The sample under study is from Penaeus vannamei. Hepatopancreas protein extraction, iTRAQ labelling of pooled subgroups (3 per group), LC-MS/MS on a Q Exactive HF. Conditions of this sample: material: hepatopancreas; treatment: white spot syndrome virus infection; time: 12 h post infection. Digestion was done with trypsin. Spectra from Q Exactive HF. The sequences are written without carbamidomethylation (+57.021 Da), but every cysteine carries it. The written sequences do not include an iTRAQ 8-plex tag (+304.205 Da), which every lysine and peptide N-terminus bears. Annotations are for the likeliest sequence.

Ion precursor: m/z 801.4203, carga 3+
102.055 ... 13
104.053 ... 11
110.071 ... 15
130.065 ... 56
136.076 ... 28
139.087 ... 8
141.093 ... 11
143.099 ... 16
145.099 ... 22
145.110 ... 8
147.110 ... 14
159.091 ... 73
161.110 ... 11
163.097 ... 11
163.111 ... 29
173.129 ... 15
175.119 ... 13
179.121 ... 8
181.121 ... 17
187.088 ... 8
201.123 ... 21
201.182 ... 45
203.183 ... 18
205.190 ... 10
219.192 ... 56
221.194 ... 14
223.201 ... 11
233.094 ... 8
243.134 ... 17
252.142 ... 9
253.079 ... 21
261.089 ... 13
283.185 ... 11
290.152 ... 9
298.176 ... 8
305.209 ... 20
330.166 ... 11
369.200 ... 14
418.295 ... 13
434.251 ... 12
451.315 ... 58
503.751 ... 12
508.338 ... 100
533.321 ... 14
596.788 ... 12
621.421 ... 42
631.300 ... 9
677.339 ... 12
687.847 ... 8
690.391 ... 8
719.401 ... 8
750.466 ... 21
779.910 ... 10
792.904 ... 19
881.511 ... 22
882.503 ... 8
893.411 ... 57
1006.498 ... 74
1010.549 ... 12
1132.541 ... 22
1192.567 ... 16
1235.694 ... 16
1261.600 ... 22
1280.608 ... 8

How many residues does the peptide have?
It has 15 residues.

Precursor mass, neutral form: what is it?
2401.239 Da, i.e. (m/z − 1.00728) × 3.

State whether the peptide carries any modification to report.
No reportable modification.

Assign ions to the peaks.
451.315 y1 +K | 508.338 y2 +G | 621.421 y3 +L | 750.466 y4 +E | 881.511 y5 +M | 1010.549 y6 +E | 434.251 b1 +E | 677.339 b3 +QD | 893.411 b5 +SE | 1006.498 b6 +I | 1192.567 b7 +W | 1261.600 b8-H2O | 173.129 int. SL-CO | 201.123 int. SL | 233.094 int. EM-CO | 243.134 int. EI | 261.089 int. EM | 330.166 int. SEI | 102.055 immonium E | 104.053 immonium M | 159.091 immonium W | 305.209 intact tag

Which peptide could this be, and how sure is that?
EQDSEIWSLEMELGK, near certain